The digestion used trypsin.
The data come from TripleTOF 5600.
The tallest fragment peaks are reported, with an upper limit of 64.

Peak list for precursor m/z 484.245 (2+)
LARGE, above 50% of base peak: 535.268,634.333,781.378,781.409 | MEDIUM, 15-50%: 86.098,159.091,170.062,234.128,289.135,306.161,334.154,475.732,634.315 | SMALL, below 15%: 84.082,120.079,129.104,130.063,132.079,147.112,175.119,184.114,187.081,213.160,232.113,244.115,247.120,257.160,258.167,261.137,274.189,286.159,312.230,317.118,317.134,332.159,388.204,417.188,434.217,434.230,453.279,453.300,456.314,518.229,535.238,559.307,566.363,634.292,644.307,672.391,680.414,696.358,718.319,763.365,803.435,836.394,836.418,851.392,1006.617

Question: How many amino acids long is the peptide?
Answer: A total of 7 residues.

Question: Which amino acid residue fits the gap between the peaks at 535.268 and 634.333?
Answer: The gap comes to 99.065. The residue that fits is valine (V), residue mass 99.068.

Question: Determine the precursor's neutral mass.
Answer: Take the m/z, subtract 1.00728, multiply what remains by 2, and you get 966.475 Da.

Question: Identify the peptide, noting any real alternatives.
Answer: WFVTC(+57.02)VR
P(correct): 99%

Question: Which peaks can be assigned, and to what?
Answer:
120.079: imm. F
159.091: imm. W
175.119: y1
257.160: y2-NH3
274.189: y2
306.161: a2
334.154: b2
417.188: y3-NH3
434.217: y3
475.732: prec-NH3²⁺
535.268: y4
634.333: y5
781.409: y6